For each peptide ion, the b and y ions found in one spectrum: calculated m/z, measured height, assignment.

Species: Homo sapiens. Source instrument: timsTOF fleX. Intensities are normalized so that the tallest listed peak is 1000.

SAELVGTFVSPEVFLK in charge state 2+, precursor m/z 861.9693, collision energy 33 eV
288.119 (333) (b3);
401.203 (250) (b4);
500.271 (702) (b5);
557.293 (881) (b6);
658.341 (893) (b7);
732.429 (167) (y6);
805.409 (595) (b8);
819.461 (667) (y7);
904.477 (357) (b9);
918.529 (976) (y8);
991.509 (1000) (b10);
1065.598 (631) (y9);
1166.646 (440) (y10);
1223.667 (821) (y11);
1316.673 (417) (b13);
1322.735 (238) (y12);
1463.742 (607) (b14)

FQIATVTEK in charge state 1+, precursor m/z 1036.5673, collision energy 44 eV
460.255 (369) (b4);
476.271 (984) (y4);
648.356 (785) (y6);
761.440 (1000) (y7);
890.462 (323) (b8)

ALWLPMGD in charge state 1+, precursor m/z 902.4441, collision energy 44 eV
322.107 (384) (y3);
371.208 (750) (b3);
419.159 (1000) (y4);
484.292 (652) (b4);
532.244 (643) (y5);
581.345 (344) (b5);
712.385 (513) (b6);
718.323 (558) (y6);
769.407 (393) (b7)

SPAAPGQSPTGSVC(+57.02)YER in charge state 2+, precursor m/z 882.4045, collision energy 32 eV
327.166 (1000) (b4);
627.255 (510) (y4);
696.331 (490) (b8);
971.425 (359) (y8);
1155.510 (248) (y10);
1437.643 (248) (y13)

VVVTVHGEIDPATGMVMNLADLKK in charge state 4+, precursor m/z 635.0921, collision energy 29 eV
388.292 (519) (y3);
635.388 (1000) (b6);
744.899 (704) (y14^2);
801.483 (716) (y7);
932.523 (271) (y8);
1219.654 (296) (y11);
1320.701 (123) (y12);
1391.739 (111) (y13)

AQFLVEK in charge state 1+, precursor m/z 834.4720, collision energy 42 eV
276.155 (766) (y2);
347.171 (1000) (b3);
375.224 (492) (y3);
460.255 (548) (b4);
488.308 (476) (y4);
559.324 (629) (b5);
635.376 (363) (y5);
688.366 (218) (b6);
763.435 (444) (y6)

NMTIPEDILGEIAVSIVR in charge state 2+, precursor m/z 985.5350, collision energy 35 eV
274.187 (699) (y2);
387.271 (747) (y3);
460.222 (843) (b4);
474.303 (771) (y4);
557.275 (253) (b5);
644.409 (663) (y6);
757.493 (590) (y7);
801.345 (1000) (b7);
1027.513 (108) (b9);
1056.641 (120) (y10);
1084.534 (566) (b10);
1397.698 (374) (b13);
1496.766 (289) (b14);
1510.848 (108) (y14)

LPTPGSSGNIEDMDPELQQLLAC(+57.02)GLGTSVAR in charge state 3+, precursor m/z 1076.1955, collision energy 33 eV
246.156 (504) (y2);
345.224 (1000) (y3);
432.257 (551) (y4);
533.304 (756) (y5);
590.326 (433) (y6);
760.431 (441) (y8);
793.938 (433) (y15^2);
906.985 (543) (y17^2);
920.462 (653) (y9);
924.479 (575) (b10);
991.499 (205) (y10);
1030.019 (402) (y19^2);
1168.548 (244) (b12);
1217.667 (701) (y12);
1299.589 (331) (b13);
1345.726 (299) (y13)

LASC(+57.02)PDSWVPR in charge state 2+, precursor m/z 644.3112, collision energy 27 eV
272.172 (855) (y2);
371.240 (470) (y3);
432.191 (771) (b4);
644.352 (1000) (y5);
856.431 (482) (y7);
1016.462 (120) (y8);
1103.494 (892) (y9)

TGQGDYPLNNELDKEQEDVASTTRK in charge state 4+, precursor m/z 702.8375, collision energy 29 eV
344.156 (945) (b4);
381.727 (761) (y7^2);
404.262 (248) (y3);
459.183 (284) (b5);
505.309 (239) (y4);
567.791 (551) (y10^2);
592.341 (954) (y5);
622.247 (1000) (b6);
663.378 (495) (y6);
696.360 (670) (y12^2);
719.299 (229) (b7);
762.447 (670) (y7);
832.384 (349) (b8);
877.474 (551) (y8);
988.980 (560) (y17^2);
1023.948 (495) (b18^2);
1060.469 (174) (b10);
1263.618 (771) (y11)

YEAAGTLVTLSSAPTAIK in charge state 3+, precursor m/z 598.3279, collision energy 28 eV
293.113 (627) (b2);
364.150 (289) (b3);
432.282 (397) (y4);
444.263 (333) (y9^2);
529.334 (387) (y5);
593.257 (270) (b6);
600.372 (431) (y6);
687.404 (289) (y7);
706.341 (745) (b7);
774.436 (1000) (y8);
805.409 (382) (b8);
887.520 (466) (y9);
906.457 (417) (b9);
988.567 (476) (y10);
1087.636 (118) (y11)

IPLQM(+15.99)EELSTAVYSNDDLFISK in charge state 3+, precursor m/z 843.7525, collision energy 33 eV
476.243 (1000) (y8^2);
494.297 (862) (y4);
599.322 (628) (b5);
601.290 (543) (y10^2);
650.825 (234) (y11^2);
722.408 (777) (y6);
837.435 (723) (y7);
857.407 (702) (b7);
951.478 (468) (y8);
970.491 (596) (b8);
1038.510 (404) (y9);
1057.523 (500) (b9);
1201.573 (925) (y10);
1229.608 (160) (b11);
1300.642 (245) (y11);
1328.677 (319) (b12);
1491.740 (425) (b13)

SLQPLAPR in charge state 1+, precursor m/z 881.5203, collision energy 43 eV
329.182 (587) (b3);
343.209 (669) (y3);
426.235 (1000) (b4);
553.346 (570) (y5);
610.356 (413) (b6);
681.404 (413) (y6)